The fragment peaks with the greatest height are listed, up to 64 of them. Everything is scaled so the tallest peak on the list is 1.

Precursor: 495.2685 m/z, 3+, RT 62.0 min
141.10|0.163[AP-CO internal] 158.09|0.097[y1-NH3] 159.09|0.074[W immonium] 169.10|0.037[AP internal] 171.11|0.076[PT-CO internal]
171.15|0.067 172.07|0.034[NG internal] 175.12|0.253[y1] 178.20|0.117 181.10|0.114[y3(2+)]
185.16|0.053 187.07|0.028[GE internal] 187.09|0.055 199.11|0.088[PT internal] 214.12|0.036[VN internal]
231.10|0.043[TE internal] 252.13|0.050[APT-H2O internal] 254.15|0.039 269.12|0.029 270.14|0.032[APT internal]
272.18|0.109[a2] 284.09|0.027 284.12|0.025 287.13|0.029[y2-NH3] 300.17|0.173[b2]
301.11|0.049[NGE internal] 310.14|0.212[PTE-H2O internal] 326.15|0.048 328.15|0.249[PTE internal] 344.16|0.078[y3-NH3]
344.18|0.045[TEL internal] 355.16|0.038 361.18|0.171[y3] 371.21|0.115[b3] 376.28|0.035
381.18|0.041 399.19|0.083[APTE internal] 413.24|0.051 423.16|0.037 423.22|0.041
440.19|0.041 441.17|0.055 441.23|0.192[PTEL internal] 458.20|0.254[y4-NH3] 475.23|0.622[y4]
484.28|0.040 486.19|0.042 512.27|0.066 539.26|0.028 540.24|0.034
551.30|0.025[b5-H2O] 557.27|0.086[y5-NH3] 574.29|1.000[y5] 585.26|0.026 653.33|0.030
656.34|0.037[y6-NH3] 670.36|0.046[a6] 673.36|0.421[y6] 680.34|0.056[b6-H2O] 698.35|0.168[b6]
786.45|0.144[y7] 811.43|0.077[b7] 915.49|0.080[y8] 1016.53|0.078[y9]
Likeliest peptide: LWAPTELVVNGER
Reliability: confident
Mods: none
Formula: C67H106N18O20
Monoisotopic mass: 1482.7831 Da
Error: +0.4 ppm
Explained intensity: 84%

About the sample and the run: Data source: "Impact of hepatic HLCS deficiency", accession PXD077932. organism=Mus musculus. Experimental condition: run type: fraction series; material: liver; genotype: Hlcs floxed; time: 24 h fasted; tmt mix: eGFP-injected control and iCre-injected Hlcs liver knockout; fraction: 16. The peptides come from proteins digested with trypsin. The mass spectrometer used was Orbitrap Fusion Lumos, with HCD as the fragmentation method.